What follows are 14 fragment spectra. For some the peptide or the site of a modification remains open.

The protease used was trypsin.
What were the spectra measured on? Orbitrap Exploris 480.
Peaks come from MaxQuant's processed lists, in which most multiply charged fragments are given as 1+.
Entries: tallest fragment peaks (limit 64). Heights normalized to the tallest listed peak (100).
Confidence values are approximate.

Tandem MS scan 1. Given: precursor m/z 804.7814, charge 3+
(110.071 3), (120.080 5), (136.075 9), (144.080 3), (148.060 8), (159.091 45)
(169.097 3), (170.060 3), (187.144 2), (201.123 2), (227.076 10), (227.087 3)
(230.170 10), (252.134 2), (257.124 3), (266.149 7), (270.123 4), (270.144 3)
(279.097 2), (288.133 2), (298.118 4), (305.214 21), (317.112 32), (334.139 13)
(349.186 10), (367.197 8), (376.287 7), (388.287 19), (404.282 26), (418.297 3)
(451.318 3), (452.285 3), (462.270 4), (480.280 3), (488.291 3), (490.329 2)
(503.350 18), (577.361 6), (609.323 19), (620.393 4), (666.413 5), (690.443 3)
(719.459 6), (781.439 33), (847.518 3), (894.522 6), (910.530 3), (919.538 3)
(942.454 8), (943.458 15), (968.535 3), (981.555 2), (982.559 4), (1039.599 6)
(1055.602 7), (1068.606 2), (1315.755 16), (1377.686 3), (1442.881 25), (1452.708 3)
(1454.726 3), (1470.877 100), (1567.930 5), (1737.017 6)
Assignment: unassigned

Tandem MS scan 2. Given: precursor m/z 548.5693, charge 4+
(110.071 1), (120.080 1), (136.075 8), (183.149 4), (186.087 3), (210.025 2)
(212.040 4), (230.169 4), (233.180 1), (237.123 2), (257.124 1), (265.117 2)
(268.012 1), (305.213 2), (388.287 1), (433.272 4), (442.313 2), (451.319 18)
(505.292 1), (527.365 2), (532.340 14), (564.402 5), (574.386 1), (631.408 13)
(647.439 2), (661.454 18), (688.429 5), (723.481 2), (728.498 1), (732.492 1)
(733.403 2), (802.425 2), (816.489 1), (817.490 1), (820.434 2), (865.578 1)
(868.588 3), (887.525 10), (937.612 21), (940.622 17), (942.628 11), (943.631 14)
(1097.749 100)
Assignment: [+304.2071]-GAVVGQAIAN[+0.9840]GSEAPIK[+304.2071]
Est. probability: 90%
Mass error: -1.1 ppm
Bonds covered: 10 of 16
Residues whose order the peaks leave open: G1-A2, I8-E13
Peaks accounted for: 451.319 = y1 | 564.402 = y2 | 661.454 = y3 | 732.492 = y4 | 433.272 = b2 | 532.340 = b3 | 631.408 = b4 | 688.429 = b5 | 816.489 = b6 | 887.525 = b7 | 257.124 = int. GQA | 305.213 = intact tag | 817.490 = b6 isotope

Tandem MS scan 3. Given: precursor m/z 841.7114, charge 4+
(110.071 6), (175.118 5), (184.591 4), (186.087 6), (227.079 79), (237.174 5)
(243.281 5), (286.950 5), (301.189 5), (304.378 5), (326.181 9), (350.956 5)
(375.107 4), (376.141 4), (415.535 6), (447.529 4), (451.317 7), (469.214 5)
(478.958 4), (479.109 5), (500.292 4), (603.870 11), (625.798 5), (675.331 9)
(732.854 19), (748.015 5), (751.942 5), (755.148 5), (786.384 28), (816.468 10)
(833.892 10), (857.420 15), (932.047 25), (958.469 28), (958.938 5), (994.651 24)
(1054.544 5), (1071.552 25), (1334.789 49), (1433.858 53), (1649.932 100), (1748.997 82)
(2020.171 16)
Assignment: no confident match

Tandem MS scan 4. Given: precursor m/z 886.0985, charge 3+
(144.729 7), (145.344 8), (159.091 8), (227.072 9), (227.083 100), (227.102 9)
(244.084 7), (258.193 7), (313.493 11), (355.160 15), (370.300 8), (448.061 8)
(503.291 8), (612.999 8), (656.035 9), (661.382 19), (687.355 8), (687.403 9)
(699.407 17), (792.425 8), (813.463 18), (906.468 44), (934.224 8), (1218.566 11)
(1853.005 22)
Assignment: [+304.2071]-GLGEMNPEQLWETTM[+15.9949]DVTQR isolated at M+1
Est. probability: 45%
Lower-ranked matches: [+304.2071]-GLGEMNPEQLW[+15.9949]ETTMDVTQR isolated at M+1 (10%)
The site of the modification is ambiguous.
Peaks accounted for, assuming the first: 503.291 = y4 | 661.382 = b4 | 792.425 = b5 | 906.468 = b6 | 355.160 = int. PEQ | 159.091 = imm(W)

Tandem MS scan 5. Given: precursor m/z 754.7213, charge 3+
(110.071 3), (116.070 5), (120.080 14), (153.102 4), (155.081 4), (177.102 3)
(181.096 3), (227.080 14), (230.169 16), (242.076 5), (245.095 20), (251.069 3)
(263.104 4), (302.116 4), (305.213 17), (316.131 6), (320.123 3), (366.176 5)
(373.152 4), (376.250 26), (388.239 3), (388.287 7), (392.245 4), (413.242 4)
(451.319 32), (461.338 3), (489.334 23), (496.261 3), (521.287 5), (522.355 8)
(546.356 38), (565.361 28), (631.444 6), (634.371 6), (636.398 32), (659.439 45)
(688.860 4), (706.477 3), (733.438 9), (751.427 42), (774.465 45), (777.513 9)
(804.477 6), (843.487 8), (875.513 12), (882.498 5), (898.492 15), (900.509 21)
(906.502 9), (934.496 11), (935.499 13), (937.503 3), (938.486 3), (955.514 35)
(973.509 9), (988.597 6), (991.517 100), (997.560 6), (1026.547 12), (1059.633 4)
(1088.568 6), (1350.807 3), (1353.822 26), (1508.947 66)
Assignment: [+304.2071]-ALGLDC[+57.0215]GPM[+15.9949]AGFDANK[+304.2071] isolated at M+1
Est. probability: 95%
Bonds covered: 15 of 15
Residues whose order the peaks leave open: none
Peaks accounted for: 451.319 = y1 | 565.361 = y2 | 636.398 = y3 | 751.427 = y4 | 898.492 = y5 | 955.514 = y6 | 1026.547 = y7 | 376.250 = b1 | 489.334 = b2 | 546.356 = b3 | 659.439 = b4 | 774.465 = b5 | 934.496 = b6 | 991.517 = b7 | 1088.568 = b8 | 937.503 = y6-H2O | 938.486 = y6-NH3 | 973.509 = b7-H2O | 461.338 = a2 | 631.444 = a4 | 906.502 = a6 | 155.081 = int. GP | 245.095 = int. PM[+15.9949] | 263.104 = int. FD | 302.116 = int. GPM[+15.9949] | 316.131 = int. PM[+15.9949]A | 320.123 = int. GFD | 373.152 = int. GPM[+15.9949]A | 120.080 = imm(F) | 305.213 = intact tag | 935.499 = b6 isotope

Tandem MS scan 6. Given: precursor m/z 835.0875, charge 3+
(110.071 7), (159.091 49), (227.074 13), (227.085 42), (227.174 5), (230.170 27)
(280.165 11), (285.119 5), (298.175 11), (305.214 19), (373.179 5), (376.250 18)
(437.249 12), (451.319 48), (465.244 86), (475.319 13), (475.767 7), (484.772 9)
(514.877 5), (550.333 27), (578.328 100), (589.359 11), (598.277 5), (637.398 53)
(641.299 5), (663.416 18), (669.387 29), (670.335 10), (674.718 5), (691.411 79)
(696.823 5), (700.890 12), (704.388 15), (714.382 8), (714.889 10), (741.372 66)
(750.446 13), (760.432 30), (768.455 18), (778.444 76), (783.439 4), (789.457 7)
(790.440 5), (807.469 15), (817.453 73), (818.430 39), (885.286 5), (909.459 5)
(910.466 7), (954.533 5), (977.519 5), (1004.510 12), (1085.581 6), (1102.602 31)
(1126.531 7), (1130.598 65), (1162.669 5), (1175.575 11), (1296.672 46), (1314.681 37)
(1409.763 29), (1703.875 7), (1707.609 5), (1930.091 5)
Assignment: [+304.2071]-AVNDNWGNGTSEWVW[+31.9898]K[+304.2071]
Est. probability: 80%
Peaks accounted for: 451.319 = y1 | 669.387 = y2 | 768.455 = y3 | 954.533 = y4 | 376.250 = b1 | 475.319 = b2 | 589.359 = b3 | 704.388 = b4 | 818.430 = b5 | 1004.510 = b6 | 1175.575 = b8 | 750.446 = y3-H2O | 741.372 = y10-H2O++ | 790.440 = a5 | 159.091 = imm(W) | 305.214 = intact tag

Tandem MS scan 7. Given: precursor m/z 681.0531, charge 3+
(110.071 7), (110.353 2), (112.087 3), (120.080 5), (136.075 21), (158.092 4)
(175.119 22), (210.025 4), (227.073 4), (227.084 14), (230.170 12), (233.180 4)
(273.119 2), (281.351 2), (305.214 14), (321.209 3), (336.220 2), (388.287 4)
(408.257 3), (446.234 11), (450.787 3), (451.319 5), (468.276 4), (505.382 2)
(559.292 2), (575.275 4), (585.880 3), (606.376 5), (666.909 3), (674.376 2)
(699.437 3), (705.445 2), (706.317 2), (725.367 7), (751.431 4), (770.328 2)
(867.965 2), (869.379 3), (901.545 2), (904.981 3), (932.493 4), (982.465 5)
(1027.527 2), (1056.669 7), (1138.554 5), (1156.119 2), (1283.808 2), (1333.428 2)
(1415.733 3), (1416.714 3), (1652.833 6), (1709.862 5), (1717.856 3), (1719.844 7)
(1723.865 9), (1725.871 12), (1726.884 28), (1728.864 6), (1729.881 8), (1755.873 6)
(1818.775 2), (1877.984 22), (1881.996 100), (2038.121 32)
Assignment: [+304.2071]-YK[+304.2071]GVLYMEGVDR isolated at M+3
Est. probability: 99%
Bonds covered: 8 of 11
Residues whose order the peaks leave open: G3-V4, G9-D11
Peaks accounted for: 175.119 = y1 | 446.234 = y4 | 575.275 = y5 | 706.317 = y6 | 869.379 = y7 | 982.465 = y8 | 1138.554 = y10 | 468.276 = b1 | 450.787 = b2++ | 1056.669 = b4 | 666.909 = b6++ | 158.092 = y1-NH3 | 273.119 = y2-NH3 | 674.376 = parent-NH3+++ | 2038.121 = parent | 112.087 = imm(R-NH3) | 136.075 = imm(Y) | 305.214 = intact tag

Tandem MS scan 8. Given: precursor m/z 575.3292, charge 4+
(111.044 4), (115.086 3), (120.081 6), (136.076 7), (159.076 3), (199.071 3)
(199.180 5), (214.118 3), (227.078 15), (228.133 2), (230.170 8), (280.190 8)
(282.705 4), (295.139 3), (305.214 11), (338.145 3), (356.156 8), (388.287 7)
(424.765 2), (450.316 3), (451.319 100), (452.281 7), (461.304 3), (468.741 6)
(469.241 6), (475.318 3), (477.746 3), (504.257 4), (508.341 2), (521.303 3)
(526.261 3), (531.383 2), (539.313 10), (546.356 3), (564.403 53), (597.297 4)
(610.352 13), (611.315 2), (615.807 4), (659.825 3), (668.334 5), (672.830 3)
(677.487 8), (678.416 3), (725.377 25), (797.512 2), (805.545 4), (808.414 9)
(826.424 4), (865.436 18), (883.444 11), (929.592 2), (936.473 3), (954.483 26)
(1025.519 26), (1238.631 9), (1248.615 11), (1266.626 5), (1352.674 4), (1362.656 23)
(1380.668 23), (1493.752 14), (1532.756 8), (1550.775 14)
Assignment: [+304.2071]-FSADTGAAGT[-18.0106]TNLGALLK[+304.2071]
Est. probability: 45%
Lower-ranked matches: [+304.2071]-FSADTGAAGTT[-18.0106]NLGALLK[+304.2071] (45%)
The site of the modification is ambiguous.
Peaks accounted for, assuming the first: 451.319 = y1 | 564.403 = y2 | 282.705 = y2++ | 677.487 = y3 | 805.545 = y5 | 452.281 = b1 | 539.313 = b2 | 610.352 = b3 | 725.377 = b4 | 826.424 = b5 | 883.444 = b6 | 954.483 = b7 | 1025.519 = b8 | 1266.626 = b11 | 1380.668 = b12 | 1493.752 = b13 | 1550.775 = b14 | 521.303 = b2-H2O | 808.414 = b5-H2O | 865.436 = b6-H2O | 936.473 = b7-H2O | 1248.615 = b11-H2O | 1362.656 = b12-H2O | 1532.756 = b14-H2O | 1238.631 = a11 | 1352.674 = a12 | 159.076 = int. SA | 228.133 = int. NL | 356.156 = int. GT[-18.0106]TN | 120.081 = imm(F) | 305.214 = intact tag

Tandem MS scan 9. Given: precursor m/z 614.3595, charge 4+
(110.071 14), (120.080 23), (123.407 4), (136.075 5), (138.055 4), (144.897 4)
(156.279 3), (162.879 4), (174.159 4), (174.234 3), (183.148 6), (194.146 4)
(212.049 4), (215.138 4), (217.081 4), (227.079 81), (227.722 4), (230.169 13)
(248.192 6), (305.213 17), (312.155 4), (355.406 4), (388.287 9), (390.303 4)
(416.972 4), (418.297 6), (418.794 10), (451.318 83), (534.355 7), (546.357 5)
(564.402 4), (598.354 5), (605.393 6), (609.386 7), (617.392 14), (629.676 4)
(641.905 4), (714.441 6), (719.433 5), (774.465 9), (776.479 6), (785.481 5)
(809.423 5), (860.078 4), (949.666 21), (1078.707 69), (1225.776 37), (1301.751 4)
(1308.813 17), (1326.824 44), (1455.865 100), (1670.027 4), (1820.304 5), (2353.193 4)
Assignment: [+304.2071]-VK[+304.2071]LEFTELTDAM[+15.9949]K[+304.2071] isolated at M+1
Est. probability: 99%
Bonds covered: 8 of 12
Residues whose order the peaks leave open: V1-K2, L8-A11
Peaks accounted for: 451.318 = y1 | 598.354 = y2 | 809.423 = y11++ | 418.794 = b2++ | 949.666 = b3 | 1078.707 = b4 | 1225.776 = b5 | 1326.824 = b6 | 1455.865 = b7 | 534.355 = y2-CH4SO | 605.393 = y3-CH4SO | 1308.813 = b6-H2O | 719.433 = b7-H2O++ | 215.138 = int. LT | 217.081 = int. TD | 120.080 = imm(F) | 305.213 = intact tag

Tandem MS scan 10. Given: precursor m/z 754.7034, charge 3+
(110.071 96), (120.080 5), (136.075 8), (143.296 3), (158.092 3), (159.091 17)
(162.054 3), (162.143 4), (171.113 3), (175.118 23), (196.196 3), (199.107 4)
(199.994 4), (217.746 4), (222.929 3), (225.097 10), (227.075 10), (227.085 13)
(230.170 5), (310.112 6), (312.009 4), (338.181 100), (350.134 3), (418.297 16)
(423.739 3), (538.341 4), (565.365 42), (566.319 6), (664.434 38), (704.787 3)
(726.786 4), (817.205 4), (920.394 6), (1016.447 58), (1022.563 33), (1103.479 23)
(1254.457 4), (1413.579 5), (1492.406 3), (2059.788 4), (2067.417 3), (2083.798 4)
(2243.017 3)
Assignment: [+304.2071]-LFVWGN[+0.9840]HSPTMYADYR
Est. probability: 80%
Peaks accounted for: 175.118 = y1 | 338.181 = y2 | 1016.447 = y8 | 1103.479 = y9 | 418.297 = b1 | 565.365 = b2 | 664.434 = b3 | 1022.563 = b6 | 158.092 = y1-NH3 | 171.113 = int. PT-CO | 199.107 = int. PT | 225.097 = int. HS | 310.112 = int. GN[+0.9840]H | 350.134 = int. YAD | 110.071 = imm(H) | 120.080 = imm(F) | 136.075 = imm(Y) | 159.091 = imm(W)

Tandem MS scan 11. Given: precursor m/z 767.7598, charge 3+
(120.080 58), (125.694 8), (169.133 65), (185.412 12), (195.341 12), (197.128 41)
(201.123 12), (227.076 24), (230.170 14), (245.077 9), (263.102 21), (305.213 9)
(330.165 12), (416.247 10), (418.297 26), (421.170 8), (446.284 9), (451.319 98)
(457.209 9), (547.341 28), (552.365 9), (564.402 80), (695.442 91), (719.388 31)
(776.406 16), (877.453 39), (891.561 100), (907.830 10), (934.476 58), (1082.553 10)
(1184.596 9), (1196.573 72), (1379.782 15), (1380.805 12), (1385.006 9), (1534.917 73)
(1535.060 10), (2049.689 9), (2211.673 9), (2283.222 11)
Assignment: [+304.2071]-IEGDGTGFDITPVMIK[+304.2071]
Est. probability: 99%
Mass error: -0.3 ppm
Bonds covered: 11 of 15
Residues whose order the peaks leave open: G3-D4, F8-D9, I10-T11, P12-V13
Peaks accounted for: 451.319 = y1 | 564.402 = y2 | 695.442 = y3 | 891.561 = y5 | 446.284 = y5++ | 418.297 = b1 | 547.341 = b2 | 719.388 = b4 | 776.406 = b5 | 877.453 = b6 | 934.476 = b7 | 1196.573 = b9 | 169.133 = int. PV-CO | 197.128 = int. PV | 263.102 = int. FD | 330.165 = int. DIT | 421.170 = int. TGFD | 120.080 = imm(F) | 305.213 = intact tag

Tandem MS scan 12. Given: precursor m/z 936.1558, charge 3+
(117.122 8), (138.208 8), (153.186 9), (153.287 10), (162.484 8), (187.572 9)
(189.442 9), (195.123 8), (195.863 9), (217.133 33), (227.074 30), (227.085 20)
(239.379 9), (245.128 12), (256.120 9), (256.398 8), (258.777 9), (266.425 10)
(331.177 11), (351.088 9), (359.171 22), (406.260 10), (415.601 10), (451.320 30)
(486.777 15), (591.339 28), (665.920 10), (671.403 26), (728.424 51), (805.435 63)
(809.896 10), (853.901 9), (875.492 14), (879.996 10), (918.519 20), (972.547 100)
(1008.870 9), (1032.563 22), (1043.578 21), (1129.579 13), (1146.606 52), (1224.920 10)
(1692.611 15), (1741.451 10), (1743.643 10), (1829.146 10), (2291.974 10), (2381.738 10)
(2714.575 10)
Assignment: [+304.2071]-TGQVN[+0.9840]INGGPFNMQAPFGGYK[+304.2071]
Est. probability: 98%
Mass error: +1.8 ppm
Bonds covered: 12 of 20
Residues whose order the peaks leave open: G2-Q3, V4-N5, P10-Q14, G19-Y20
Peaks accounted for: 451.320 = y1 | 671.403 = y3 | 728.424 = y4 | 875.492 = y5 | 972.547 = y6 | 486.777 = y6++ | 1043.578 = y7 | 406.260 = b1 | 591.339 = b3 | 805.435 = b5 | 918.519 = b6 | 1032.563 = b7 | 1146.606 = b9 | 1129.579 = b9-NH3 | 217.133 = int. PF-CO | 245.128 = int. PF | 359.171 = int. PFN

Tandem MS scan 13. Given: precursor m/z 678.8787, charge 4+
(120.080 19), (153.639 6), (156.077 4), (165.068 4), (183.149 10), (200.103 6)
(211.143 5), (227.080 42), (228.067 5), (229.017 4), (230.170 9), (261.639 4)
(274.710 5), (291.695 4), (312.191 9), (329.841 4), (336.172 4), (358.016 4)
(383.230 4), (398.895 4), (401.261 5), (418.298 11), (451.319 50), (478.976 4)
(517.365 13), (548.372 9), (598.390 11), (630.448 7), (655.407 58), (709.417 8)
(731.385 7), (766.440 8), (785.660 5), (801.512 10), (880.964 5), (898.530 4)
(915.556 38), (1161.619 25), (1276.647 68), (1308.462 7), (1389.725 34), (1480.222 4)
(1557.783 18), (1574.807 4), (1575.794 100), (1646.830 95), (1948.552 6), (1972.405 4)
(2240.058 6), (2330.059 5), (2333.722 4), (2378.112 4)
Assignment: [+304.2071]-LFGSVTN[+0.9840]HDIADALVAQGFK[+304.2071]
Est. probability: 95%
Mass error: +2.8 ppm
Bonds covered: 10 of 19
Residues whose order the peaks leave open: F2-S4, V5-H8, A11-D12, L14-Q17
Peaks accounted for: 451.319 = y1 | 598.390 = y2 | 655.407 = y3 | 418.298 = b1 | 709.417 = b4 | 1161.619 = b8 | 1276.647 = b9 | 1389.725 = b10 | 1575.794 = b12 | 1646.830 = b13 | 766.440 = y4-NH3 | 1557.783 = b12-H2O | 200.103 = int. AQ | 120.080 = imm(F)

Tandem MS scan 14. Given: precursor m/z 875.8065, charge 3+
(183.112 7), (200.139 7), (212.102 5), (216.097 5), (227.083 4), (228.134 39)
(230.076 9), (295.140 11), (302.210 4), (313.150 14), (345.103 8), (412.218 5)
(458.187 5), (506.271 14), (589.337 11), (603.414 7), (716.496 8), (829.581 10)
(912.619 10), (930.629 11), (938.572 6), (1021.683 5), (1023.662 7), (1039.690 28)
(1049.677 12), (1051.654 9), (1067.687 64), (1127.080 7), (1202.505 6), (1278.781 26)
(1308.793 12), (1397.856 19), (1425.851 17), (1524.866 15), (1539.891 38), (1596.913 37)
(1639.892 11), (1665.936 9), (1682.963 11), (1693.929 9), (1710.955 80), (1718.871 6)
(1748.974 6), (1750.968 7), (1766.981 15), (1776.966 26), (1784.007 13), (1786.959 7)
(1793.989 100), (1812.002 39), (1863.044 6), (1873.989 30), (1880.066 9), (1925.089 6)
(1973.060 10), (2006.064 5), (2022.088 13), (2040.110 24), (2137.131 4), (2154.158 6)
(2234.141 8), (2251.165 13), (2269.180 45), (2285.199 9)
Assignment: LNIPSQVSFDTDSAVIK[+304.2071]PSFR
Est. probability: 99%
Mass error: -6.0 ppm
Bonds covered: 11 of 20
Residues whose order the peaks leave open: L1-N2, P4-Q6, T11-D12, S13-V15, P18-R21
Peaks accounted for: 506.271 = y4 | 938.572 = y5 | 1051.654 = y6 | 1308.793 = y9 | 1524.866 = y11 | 1639.892 = y12 | 1786.959 = y13 | 1873.989 = y14 | 1973.060 = y15 | 2285.199 = y18 | 228.134 = b2 | 200.139 = a2